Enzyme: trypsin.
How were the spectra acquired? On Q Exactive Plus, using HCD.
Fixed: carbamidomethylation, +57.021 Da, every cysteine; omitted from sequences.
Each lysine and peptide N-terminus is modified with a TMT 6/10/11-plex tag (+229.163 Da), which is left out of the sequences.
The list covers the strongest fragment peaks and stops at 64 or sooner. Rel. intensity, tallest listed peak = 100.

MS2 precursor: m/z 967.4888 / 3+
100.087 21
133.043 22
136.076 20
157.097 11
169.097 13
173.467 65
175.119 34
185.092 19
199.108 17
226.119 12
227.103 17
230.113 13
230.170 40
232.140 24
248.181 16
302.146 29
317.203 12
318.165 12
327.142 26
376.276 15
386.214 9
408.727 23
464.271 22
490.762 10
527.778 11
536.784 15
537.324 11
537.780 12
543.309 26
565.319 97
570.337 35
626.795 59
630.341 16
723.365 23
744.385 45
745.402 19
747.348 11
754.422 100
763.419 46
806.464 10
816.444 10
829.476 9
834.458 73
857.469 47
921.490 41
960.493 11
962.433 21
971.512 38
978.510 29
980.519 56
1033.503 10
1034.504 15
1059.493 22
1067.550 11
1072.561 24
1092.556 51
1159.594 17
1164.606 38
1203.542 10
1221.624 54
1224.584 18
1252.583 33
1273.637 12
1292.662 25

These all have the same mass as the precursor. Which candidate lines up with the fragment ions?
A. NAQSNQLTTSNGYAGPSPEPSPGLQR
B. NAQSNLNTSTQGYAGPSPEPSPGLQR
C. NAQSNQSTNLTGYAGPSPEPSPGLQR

B = NAQSNLNTSTQGYAGPSPEPSPGLQR. Matches among the b and y ions: 12 for A, 16 for B and 12 for C.

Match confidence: 0.90
Fragment assignments: imm Y (136.076); y1 (175.119); internal-AGP (226.119); cleaved tag (230.170); y9 2+ (490.762); b3 (543.309); y5 (570.337); b4 (630.341); b5 (744.385); y7 (754.422); a6 (829.476); b6 (857.469); b7 (971.512); y9 (980.519); y10 (1067.550); b8 (1072.561); b9 (1159.594); y11 (1164.606); y12 (1221.624); y13 (1292.662)